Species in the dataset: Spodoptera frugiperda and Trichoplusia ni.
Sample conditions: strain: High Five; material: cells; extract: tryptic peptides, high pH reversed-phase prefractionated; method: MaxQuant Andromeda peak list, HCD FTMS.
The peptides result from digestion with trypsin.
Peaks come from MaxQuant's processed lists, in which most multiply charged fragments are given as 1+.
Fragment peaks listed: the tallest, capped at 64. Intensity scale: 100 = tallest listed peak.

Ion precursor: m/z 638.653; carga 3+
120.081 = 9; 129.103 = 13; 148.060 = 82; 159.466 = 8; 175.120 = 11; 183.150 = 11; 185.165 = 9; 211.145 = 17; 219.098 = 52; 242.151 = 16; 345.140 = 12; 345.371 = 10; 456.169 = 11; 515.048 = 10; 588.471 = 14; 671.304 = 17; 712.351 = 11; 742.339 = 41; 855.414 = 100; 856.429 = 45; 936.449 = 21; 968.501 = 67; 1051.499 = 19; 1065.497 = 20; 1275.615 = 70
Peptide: KDNPSEALIQSEQIAAAE (highly likely, 90%)
PTMs: none
Calculated mass: 1912.9378 Da
Intensity explained: 57%
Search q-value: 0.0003
Neutral mass: 1912.937 Da
Order taken from the database: K1-E6, Q10-A16
Interpreted peaks:
120.081 = 9 ?; 129.103 = 13 ?; 148.060 = 82 y1; 159.466 = 8 ?; 175.120 = 11 ?; 183.150 = 11 ?; 185.165 = 9 ?; 211.145 = 17 ?; 219.098 = 52 y2; 242.151 = 16 IQ internal; 345.140 = 12 QSE internal; 345.371 = 10 ?; 456.169 = 11 ?; 515.048 = 10 ?; 588.471 = 14 ?; 671.304 = 17 b6; 712.351 = 11 b13-NH3(2+); 742.339 = 41 b7; 855.414 = 100 b8; 856.429 = 45 ?; 936.449 = 21 ?; 968.501 = 67 b9; 1051.499 = 19 ?; 1065.497 = 20 ?; 1275.615 = 70 ?